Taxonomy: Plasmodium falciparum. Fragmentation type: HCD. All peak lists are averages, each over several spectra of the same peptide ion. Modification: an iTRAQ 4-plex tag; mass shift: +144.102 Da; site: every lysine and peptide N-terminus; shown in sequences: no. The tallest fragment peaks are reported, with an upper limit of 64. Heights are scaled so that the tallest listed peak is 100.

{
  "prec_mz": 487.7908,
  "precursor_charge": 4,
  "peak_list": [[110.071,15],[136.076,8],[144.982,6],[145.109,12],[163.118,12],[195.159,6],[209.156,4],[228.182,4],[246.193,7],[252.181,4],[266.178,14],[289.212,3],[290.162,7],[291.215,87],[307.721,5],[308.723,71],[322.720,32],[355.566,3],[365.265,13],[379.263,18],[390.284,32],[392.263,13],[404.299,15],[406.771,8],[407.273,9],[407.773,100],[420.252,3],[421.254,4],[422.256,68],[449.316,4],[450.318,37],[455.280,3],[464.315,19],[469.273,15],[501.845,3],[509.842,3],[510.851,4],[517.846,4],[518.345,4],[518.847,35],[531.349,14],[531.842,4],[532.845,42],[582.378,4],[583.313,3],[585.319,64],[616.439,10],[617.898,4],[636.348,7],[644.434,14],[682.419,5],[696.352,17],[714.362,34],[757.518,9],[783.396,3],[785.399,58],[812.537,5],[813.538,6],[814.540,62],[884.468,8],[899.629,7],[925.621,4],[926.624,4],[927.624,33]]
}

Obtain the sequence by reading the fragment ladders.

Charge 4+ and m/z 487.7908 put the neutral mass of the precursor at 1947.134 Da.

y ladder (C-terminus first), start = water + proton (19.018):
y1 291.215: +272.197 = K(+144.10)
y2 422.256: +131.041 = M
y3 585.319: +163.063 = Y
y4 714.362: +129.043 = E
y5 785.399: +71.037 = A
y6 884.468: +99.069 = V
The last y ion falls 1063.67 short of MH+, which corresponds to a gap (residues unknown)

Reading from the N-terminal end, the b series starts at a proton (1.007):
b2 531.349: +530.342 = a mass that would fit K(+144.10) + N, after taking off the terminal +144.10
b3 644.434: +113.085 = L/I
b4 757.518: +113.084 = L/I
b5 814.540: +57.022 = G
b6 927.624: +113.084 = L/I

Joining the ladders at b 927.624 and y 884.468: 137.06 = H

From these steps alone: <gap 530.342>LLGLHVAEYMK. Each L may be isoleucine.

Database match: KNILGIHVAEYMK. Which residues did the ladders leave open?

530.342 = (itraq4)-K(itraq4)N (calculated 530.342)
Whole peptide: calculated 1947.134 Da, measured 1947.134.

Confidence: 99%
Ion assignments: 291.215: y1+, 422.256: y2+, 585.319: y3+, 714.362: y4+, 785.399: y5+, 884.468: y6+, 209.156: b1++, 531.349: b2+, 266.178: b2++, 644.434: b3+, 322.720: b3++, 757.518: b4+, 379.263: b4++, 814.540: b5+, 407.773: b5++, 927.624: b6+, 464.315: b6++, 532.845: b7++, 355.566: b7+++, 582.378: b8++, 617.898: b9++, 682.419: b10++, 455.280: b10+++, 696.352: y4-H2O+, 616.439: a3+, 899.629: a6+, 421.254: internal LGIH, 110.071: imm. H, 136.076: imm. Y, 145.109: whole tag